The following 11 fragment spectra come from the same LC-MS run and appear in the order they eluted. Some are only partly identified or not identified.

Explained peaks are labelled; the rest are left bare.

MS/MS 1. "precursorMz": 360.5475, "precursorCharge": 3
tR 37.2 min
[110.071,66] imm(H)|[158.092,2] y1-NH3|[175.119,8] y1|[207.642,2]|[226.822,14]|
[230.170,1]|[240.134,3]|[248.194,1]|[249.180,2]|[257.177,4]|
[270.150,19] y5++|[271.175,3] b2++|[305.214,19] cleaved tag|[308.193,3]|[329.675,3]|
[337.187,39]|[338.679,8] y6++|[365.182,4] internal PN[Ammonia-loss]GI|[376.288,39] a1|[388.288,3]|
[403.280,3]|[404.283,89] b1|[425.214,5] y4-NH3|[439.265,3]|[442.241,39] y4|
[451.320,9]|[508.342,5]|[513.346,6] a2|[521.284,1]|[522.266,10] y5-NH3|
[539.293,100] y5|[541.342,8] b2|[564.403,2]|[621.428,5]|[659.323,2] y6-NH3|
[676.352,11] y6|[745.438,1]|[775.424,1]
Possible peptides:
* [TMTpro]-VHPN[Ammonia-loss]GIR: 70%

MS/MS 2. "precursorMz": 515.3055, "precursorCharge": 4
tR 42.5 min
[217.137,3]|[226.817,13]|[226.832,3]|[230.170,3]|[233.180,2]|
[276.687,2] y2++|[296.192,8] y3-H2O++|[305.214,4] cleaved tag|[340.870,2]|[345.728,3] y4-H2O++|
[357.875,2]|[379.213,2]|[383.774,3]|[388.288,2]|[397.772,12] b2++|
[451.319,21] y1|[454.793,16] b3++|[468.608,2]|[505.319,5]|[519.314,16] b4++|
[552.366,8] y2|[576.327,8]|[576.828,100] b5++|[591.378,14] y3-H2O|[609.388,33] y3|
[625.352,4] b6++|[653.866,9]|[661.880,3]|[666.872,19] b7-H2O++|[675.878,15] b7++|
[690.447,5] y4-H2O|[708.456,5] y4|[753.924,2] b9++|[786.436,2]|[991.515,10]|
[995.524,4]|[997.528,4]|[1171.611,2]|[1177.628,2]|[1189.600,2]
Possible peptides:
* [TMTpro]-GK[TMTpro]NEDPTVGTK[TMTpro]: 99%
Elemental formula: C71[13C]21H155N17[15N]6O28; Matched intensity: 76%; Bonds covered: 9 of 10; Species: Bdellovibrio bacteriovorus; Cleavage: one end was not made by the enzyme; Residues whose order the peaks leave open: G1-K2

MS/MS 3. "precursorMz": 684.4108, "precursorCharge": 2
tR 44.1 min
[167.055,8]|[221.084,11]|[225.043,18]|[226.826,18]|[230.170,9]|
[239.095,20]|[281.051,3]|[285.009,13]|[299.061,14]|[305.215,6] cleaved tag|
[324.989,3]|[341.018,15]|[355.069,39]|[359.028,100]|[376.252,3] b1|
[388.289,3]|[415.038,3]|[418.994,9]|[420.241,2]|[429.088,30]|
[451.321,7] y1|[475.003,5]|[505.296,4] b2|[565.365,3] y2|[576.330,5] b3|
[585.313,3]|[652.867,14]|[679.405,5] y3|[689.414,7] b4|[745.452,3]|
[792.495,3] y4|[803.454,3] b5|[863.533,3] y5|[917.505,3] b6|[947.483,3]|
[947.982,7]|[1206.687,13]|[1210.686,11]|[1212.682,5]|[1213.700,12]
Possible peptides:
* [TMTpro]-AEALNNK[TMTpro]: 90%
Elemental formula: C47[13C]14H104N12[15N]4O18; Matched intensity: 12%; Bonds covered: 6 of 6; Species: Bdellovibrio bacteriovorus; Cleavage: one end was not made by the enzyme; Residues whose order the peaks leave open: none

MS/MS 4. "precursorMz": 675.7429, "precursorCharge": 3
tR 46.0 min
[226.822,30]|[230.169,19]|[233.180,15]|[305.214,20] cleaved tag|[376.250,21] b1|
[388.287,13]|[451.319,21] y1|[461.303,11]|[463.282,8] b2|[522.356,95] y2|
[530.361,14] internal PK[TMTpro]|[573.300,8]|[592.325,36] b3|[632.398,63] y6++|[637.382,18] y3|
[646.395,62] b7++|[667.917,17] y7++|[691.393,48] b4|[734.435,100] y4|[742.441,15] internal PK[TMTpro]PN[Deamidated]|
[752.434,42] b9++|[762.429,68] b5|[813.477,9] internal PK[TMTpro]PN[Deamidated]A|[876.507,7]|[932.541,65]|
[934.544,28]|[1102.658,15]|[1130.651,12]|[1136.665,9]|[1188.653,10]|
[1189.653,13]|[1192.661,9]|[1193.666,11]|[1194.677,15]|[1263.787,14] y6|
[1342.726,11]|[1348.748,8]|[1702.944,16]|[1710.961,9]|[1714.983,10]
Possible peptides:
* [TMTpro]-ASEVAPK[TMTpro]PN[Deamidated]AK[TMTpro]: 99%
Elemental formula: C72[13C]21H156N16[15N]6O26; Matched intensity: 66%; Bonds covered: 9 of 10; Species: Bdellovibrio bacteriovorus; Residues whose order the peaks leave open: P6-K7

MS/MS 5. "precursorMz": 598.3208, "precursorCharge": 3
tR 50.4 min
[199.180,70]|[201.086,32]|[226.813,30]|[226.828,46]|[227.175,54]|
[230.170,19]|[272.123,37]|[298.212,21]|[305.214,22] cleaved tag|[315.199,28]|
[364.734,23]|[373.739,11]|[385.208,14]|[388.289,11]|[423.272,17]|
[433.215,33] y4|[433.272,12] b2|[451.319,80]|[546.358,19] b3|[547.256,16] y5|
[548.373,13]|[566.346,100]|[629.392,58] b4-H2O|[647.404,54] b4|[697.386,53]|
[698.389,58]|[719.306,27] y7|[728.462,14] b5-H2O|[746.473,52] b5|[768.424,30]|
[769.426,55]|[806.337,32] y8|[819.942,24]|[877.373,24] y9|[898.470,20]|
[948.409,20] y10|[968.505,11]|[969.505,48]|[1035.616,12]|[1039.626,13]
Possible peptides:
* [TMTpro]-AGITVVAASGN[Deamidated]NGSNR: 65%
* [TMTpro]-AGITVVAASGNN[Deamidated]GSNR: 35%
The site of the modification is ambiguous.
Species: Bdellovibrio bacteriovorus

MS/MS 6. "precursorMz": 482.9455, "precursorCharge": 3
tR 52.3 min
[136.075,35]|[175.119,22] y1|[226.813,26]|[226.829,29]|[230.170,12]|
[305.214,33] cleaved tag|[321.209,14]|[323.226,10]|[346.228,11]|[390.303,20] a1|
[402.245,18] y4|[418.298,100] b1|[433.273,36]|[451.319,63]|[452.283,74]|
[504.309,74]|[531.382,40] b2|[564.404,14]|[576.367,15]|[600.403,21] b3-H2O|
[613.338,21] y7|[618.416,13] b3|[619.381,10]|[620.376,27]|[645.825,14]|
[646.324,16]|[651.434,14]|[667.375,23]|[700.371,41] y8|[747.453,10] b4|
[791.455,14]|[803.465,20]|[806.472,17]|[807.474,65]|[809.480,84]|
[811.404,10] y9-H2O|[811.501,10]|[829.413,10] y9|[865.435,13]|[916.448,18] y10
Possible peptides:
* [TMTpro]-IISESGT[Dehydrated]AAGVR: 75%
* [TMTpro]-IISES[Dehydrated]GTAAGVR: 10%
The site of the modification is ambiguous.

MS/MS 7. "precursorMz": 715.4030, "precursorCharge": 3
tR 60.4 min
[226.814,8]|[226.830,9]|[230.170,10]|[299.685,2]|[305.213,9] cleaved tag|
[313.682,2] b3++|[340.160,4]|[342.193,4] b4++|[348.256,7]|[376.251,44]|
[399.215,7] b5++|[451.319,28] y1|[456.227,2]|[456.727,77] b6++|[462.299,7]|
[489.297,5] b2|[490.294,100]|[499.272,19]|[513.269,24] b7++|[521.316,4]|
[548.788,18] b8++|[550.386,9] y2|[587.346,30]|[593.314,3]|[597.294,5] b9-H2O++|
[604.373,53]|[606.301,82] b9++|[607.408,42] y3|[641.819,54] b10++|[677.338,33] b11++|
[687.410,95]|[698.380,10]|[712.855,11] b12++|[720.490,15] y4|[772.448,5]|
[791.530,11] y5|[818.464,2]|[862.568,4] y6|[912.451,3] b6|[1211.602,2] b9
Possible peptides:
* [TMTpro]-PSHGNDIADAAALGVK[TMTpro]: 99%
Elemental formula: C81[13C]14H156N22[15N]4O29; Matched intensity: 52%; Bonds covered: 14 of 15; Species: Bdellovibrio bacteriovorus; Residues whose order the peaks leave open: P1-S2

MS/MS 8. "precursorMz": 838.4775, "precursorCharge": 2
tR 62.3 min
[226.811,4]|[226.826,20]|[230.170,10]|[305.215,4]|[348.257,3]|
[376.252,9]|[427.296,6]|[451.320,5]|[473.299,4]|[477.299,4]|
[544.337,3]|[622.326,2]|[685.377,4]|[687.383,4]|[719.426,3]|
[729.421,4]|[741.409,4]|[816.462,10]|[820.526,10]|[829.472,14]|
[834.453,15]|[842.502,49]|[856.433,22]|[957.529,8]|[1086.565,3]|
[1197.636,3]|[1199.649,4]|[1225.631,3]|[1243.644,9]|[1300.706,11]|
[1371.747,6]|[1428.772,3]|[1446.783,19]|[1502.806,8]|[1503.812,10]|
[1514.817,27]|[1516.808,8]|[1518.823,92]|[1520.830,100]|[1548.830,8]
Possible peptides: unidentified

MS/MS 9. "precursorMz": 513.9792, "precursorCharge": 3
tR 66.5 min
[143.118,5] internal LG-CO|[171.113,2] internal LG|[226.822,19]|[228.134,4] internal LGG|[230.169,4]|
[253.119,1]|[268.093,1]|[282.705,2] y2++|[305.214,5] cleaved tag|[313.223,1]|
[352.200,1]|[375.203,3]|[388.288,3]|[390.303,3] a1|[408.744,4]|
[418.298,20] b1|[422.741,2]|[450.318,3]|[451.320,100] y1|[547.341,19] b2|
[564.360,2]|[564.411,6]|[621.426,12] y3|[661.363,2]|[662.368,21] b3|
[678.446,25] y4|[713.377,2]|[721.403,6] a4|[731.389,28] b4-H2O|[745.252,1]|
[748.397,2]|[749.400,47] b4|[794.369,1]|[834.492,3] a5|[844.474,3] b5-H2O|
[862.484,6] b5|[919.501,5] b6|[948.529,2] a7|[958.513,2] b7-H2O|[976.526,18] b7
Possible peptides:
* [TMTpro]-LEN[Deamidated]SLGGIK[TMTpro]: 99%
Elemental formula: C56[13C]14H120N12[15N]4O21; Matched intensity: 85%; Bonds covered: 8 of 8; Residues whose order the peaks leave open: none

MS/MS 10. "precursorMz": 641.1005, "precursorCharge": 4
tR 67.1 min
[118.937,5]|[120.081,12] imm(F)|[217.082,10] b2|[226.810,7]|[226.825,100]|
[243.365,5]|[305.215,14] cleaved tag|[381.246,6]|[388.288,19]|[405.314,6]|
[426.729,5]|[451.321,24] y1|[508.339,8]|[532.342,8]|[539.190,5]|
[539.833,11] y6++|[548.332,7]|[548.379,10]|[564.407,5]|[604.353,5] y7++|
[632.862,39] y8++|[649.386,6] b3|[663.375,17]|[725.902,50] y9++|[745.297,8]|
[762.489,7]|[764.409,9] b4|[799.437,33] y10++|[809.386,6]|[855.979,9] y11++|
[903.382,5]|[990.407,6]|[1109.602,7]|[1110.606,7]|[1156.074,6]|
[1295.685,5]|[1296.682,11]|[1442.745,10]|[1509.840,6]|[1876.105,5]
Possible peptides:
* TDK[TMTpro]DSLFWGEQTIERK[TMTpro]: 99%
Elemental formula: C102[13C]14H183N25[15N]4O35; Matched intensity: 42%; Bonds covered: 10 of 15; Residues whose order the peaks leave open: T1-D2, Q11-R15

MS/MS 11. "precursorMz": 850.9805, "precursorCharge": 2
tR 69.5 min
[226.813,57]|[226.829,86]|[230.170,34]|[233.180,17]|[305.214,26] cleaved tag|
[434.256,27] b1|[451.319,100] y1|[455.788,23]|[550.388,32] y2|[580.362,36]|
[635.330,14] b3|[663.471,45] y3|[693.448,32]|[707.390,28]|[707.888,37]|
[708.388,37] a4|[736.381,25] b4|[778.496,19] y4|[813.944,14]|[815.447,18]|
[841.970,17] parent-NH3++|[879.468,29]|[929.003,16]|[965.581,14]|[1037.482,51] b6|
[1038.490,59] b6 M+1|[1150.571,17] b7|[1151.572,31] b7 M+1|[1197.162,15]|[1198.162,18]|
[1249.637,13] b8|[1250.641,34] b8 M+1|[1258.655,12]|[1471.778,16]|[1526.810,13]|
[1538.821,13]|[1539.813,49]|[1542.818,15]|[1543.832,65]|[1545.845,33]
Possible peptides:
* [TMTpro]-ENSTWDLVK[TMTpro] isolated at M+1: 99%
Elemental formula: C64[13C]14H124N14[15N]4O23; Matched intensity: 44%; Bonds covered: 7 of 8; Species: Bdellovibrio bacteriovorus; Residues whose order the peaks leave open: N2-S3

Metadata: The protein sample was treated with trypsin for digestion. Note that the instrument was Orbitrap Fusion Lumos.